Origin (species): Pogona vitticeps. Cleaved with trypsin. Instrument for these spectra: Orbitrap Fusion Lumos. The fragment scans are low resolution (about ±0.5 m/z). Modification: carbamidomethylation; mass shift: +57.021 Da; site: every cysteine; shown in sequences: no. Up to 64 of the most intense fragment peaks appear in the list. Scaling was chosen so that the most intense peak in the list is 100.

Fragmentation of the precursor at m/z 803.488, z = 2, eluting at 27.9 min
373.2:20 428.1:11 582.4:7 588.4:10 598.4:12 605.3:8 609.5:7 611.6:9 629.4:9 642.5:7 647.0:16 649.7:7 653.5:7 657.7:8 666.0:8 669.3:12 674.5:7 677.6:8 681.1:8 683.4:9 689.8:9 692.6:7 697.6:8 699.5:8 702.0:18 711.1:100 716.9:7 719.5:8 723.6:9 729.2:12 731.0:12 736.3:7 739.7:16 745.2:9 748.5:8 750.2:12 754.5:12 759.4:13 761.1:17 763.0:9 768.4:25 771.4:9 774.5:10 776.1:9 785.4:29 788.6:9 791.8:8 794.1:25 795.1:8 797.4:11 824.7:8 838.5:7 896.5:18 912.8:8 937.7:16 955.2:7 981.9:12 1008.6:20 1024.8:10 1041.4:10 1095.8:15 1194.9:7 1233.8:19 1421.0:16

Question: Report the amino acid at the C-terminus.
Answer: The residue is lysine (K).

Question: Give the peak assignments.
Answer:
y3	373.2
y5	598.4
y6	669.3
y7	768.4
y8	896.5
y9	1024.8
y10	1095.8
y11	1194.9
y13	1421.0
y13^2	711.1
b6	582.4
b8	838.5
b9	937.7
b10	1008.6
b12	1233.8
b13^2	666.0
y12-18^2	653.5
b7-18	692.6

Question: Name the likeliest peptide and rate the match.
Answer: GKPEVAKKVAPKPEK
Conf.: secure
Competing matches: none in contention

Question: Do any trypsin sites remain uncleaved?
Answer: Cleavage was missed after K7 and K8, for a total of 2.

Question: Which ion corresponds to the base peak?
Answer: Peak m/z 711.1 -> y13^2: the last 13 residues (PEVAKKVAPKPEK), charge 2+.

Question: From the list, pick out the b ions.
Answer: b6, b8, b9, b10, b12 and b13.